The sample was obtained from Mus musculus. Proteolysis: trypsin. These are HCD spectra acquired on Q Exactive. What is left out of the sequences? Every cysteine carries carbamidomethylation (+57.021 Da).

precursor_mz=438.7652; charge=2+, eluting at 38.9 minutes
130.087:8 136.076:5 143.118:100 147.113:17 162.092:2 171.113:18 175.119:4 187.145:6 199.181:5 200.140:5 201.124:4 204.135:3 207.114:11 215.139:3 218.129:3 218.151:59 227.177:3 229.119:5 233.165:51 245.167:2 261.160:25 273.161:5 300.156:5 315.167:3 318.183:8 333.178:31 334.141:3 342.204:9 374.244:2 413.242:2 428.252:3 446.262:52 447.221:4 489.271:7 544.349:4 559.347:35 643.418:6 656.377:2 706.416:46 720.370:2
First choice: GLFIIDAK [firm]
Calculated monoisotopic mass: 875.5117 Da
Mass error: +4.8 ppm
Cleavages seen: 6 of 7
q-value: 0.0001
Residues whose order the peaks leave open: G1-L2
Interpreted peaks: {"y1-NH3": 130.087, "a2": 143.118, "y1": 147.113, "b2": 171.113, "internal II-CO": 199.181, "y2-H2O": 200.140, "y2-NH3": 201.124, "y2": 218.151, "internal II": 227.177, "internal ID": 229.119, "internal LF-CO": 233.165, "internal LF": 261.160, "internal IDA": 300.156, "y3-H2O": 315.167, "b3": 318.183, "y3": 333.178, "internal IID": 342.204, "internal LFI": 374.244, "internal IIDA": 413.242, "y4-H2O": 428.252, "y4": 446.262, "internal FIID": 489.271, "b5": 544.349, "y5": 559.347, "y6": 706.416}